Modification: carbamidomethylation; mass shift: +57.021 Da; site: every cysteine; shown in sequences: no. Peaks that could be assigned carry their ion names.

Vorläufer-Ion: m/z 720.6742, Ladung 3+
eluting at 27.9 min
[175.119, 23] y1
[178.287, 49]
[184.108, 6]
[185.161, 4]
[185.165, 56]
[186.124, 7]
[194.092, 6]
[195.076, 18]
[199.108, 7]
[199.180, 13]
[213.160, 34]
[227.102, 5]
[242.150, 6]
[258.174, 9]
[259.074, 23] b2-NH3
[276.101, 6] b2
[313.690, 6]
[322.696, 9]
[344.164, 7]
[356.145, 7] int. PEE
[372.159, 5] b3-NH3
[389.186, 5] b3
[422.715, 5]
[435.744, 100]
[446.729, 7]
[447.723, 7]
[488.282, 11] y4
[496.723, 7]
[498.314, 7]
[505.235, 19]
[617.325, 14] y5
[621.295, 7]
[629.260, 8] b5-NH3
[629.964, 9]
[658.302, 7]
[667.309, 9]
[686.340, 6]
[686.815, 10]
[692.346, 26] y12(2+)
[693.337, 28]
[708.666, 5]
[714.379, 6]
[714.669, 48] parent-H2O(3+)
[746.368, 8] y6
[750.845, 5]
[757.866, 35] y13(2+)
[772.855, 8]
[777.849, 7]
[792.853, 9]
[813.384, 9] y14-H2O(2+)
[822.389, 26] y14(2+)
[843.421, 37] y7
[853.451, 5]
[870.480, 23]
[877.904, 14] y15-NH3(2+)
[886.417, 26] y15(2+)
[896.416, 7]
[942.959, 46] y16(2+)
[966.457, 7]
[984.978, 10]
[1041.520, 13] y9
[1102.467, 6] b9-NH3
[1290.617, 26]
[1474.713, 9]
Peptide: QM[Oxidation]LQEMGREPTPEELAER (prob. 0.99)
Mods: oxidation on M2
Chemical formula: C88H146N26O33S2
Cleavages seen: 11 of 17
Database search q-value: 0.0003
Protein's organism: Escherichia coli
Order not fixed by the main ion series: Q1-M2, G7-E9, P10-T11, L15-E17

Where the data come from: The sample was sourced from Escherichia coli. Experimental condition: run type: fraction series; strain: K12; material: affinity pull-down eluate from cell lysate; genotype: SPA-tagged yacL; treatment: anti-FLAG pull-down, bait YacL; extract: sulfo-SDA crosslinked tryptic peptides, peptide size exclusion fraction; fraction: SEC fraction 08. The digestion used trypsin. Analysis was carried out on Orbitrap Fusion Lumos.